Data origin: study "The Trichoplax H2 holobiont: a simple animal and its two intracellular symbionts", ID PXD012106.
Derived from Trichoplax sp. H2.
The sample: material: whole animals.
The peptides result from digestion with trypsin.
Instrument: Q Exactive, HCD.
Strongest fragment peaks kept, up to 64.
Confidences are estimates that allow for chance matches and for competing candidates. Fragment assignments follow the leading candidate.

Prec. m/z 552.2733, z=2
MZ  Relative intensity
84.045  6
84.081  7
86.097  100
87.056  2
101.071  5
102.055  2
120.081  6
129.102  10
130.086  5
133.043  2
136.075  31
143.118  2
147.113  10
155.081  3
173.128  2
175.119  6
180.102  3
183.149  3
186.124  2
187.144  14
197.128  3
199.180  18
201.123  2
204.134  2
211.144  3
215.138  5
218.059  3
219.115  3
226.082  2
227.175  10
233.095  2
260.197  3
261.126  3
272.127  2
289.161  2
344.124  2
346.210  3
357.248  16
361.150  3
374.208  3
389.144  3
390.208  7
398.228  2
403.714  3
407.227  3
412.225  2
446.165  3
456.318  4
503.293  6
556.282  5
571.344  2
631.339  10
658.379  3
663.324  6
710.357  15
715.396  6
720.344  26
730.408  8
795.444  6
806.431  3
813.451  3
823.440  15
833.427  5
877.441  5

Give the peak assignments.
y(1) +K 147.113; y(2) +L 260.197; y(3) +P 357.248; y(4) +V 456.318; y(5) +D 571.344; y(6) +S 658.379; y(7) +G 715.396; b(2) +[Gln->pyro-Glu]-QN 226.082; b(3) +Y 389.144; b(4) +G 446.165; y(1)-18 129.102; y(1)-17 130.086; a(1) 84.045; a(3) 361.150; internal-PL-28 183.149; internal-VP 197.128; internal-PL 211.144; immonium K-17 84.081; immonium L/I 86.097; immonium N 87.056; immonium Q 101.071; immonium Y 136.075

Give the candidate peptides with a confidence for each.
[Gln->pyro-Glu]-QNYGSDVPLK [firm]